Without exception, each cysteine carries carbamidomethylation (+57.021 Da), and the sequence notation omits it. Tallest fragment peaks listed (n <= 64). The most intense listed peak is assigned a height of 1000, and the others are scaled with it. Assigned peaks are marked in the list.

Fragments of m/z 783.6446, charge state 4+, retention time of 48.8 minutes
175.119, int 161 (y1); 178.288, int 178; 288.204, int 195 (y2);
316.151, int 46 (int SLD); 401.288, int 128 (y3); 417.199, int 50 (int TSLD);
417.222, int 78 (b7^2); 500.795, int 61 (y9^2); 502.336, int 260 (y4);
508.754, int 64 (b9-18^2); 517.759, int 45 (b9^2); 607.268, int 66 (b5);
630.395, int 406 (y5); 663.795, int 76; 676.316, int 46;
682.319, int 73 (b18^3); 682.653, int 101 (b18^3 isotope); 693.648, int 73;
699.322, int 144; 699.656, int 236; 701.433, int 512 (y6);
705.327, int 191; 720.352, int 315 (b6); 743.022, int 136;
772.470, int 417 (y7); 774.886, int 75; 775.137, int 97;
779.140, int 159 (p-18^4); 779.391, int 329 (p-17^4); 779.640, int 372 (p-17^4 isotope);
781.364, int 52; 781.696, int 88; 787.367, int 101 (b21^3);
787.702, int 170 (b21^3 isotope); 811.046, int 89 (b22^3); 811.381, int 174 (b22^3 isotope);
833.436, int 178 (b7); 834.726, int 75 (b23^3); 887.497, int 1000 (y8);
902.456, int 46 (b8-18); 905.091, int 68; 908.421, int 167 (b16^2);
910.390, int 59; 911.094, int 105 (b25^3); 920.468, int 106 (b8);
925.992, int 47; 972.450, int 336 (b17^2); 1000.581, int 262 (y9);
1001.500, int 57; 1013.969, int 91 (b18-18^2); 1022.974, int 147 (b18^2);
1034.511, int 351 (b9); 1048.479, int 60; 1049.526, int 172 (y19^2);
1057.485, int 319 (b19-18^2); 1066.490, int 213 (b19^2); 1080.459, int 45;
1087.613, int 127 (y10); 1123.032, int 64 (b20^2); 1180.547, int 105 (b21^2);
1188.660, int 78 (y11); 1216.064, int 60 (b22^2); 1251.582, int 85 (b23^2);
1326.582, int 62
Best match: GRFDMIISNPPFHDGMQTSLDAAQTLIR
Conf.: confident
Other contenders: n/a
Modified residues: none | Elemental formula: C136H215N39O42S2 | Matched intensity: 83% | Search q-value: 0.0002 | Source protein: Ribosomal RNA small subunit methyltransferase C (rsmC, Q8X510) | Position in protein: 260-287 | Protein's organism: Escherichia coli

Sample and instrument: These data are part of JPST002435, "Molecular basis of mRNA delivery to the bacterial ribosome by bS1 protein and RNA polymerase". Species: Escherichia coli. Recorded for this sample: fraction: peptide SEC fraction 6. Peptides were produced with trypsin as the protease. The mass spectrometer used was Orbitrap Fusion Lumos, with HCD as the fragmentation method.